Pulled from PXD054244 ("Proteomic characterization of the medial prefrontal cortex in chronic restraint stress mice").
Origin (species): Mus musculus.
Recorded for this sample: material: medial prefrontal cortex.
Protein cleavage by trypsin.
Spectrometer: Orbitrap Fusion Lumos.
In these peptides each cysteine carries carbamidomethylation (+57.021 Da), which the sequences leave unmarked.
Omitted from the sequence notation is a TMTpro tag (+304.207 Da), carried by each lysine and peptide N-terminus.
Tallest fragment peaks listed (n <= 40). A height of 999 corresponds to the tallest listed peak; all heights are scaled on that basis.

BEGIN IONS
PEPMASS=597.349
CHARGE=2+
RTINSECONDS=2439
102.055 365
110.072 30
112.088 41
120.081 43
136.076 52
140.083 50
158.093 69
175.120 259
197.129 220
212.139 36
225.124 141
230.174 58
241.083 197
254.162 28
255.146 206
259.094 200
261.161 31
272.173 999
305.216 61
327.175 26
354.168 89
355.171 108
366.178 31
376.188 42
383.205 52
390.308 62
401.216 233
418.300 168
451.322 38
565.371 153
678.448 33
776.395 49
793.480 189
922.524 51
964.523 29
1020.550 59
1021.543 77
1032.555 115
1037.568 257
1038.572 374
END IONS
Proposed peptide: LFIDEPR (prob. 0.99)
Mods: only the fixed ones | Theoretical neutral mass: 1192.6777 Da | Explained intensity: 59% | Cleavages seen: 6 of 6 | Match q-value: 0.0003 | Taxon: Mus musculus | Order not shown by the fragments: none
Annotation: 175.120 (y1) | 272.173 (y2) | 401.216 (y3) | 776.395 (y6) | 418.300 (b1) | 565.371 (b2) | 678.448 (b3) | 793.480 (b4) | 922.524 (b5) | 158.093 (y1-NH3) | 254.162 (y2-H2O) | 255.146 (y2-NH3) | 383.205 (y3-H2O) | 390.308 (a1) | 261.161 (int. FI) | 376.188 (int. FID) | 102.055 (immonium E) | 112.088 (immonium R-NH3) | 120.081 (immonium F) | 305.216 (whole tag)